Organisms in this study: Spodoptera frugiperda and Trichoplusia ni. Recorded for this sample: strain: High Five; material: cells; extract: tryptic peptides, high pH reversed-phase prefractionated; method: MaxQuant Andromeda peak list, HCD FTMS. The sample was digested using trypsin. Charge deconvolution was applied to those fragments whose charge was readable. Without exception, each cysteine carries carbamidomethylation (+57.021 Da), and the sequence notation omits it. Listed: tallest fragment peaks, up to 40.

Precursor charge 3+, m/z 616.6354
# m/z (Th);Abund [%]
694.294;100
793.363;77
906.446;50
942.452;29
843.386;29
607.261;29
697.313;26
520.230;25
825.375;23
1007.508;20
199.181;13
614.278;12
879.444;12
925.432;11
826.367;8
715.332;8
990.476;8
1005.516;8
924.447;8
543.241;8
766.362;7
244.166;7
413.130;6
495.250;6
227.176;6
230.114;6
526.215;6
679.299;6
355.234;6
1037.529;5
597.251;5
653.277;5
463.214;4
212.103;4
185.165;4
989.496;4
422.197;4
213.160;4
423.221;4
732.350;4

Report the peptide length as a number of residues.
Its length is 18 residues.

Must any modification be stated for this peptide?
None.

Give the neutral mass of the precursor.
Multiplying (m/z − 1.00728) by 3 gives a neutral mass of 1846.884 Da.

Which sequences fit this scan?
QADDLATQVLVSSGCAGR
Estimated probability: 0.99
Could also be: none

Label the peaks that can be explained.
| m/z | ion |
|---|---|
| 185.165 | int(VL-CO) |
| 212.103 | int(TQ-H2O) |
| 213.160 | int(VL) |
| 230.114 | int(TQ) |
| 413.130 | b4-NH3 |
| 463.214 | y4 |
| 520.230 | y5 |
| 526.215 | b5-NH3 |
| 543.241 | b5 |
| 597.251 | b6-NH3 |
| 607.261 | y6 |
| 614.278 | b6 |
| 694.294 | y7 |
| 697.313 | b7-H2O |
| 715.332 | b7 |
| 793.363 | y8 |
| 825.375 | b8-H2O |
| 843.386 | b8 |
| 906.446 | y9 |
| 924.447 | b9-H2O |
| 925.432 | b9-NH3 |
| 942.452 | b9 |
| 1005.516 | y10 |
| 1037.529 | b10-H2O |

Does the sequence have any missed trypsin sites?
Zero missed sites.

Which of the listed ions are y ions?
y4, y5, y6, y7, y8, y9 and y10.

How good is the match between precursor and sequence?
A theoretical m/z of 616.6354 puts the error at 0.0 ppm.

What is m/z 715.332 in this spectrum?
m/z 715.332 corresponds to b7, i.e. the first 7 residues (QADDLAT), charge 1+.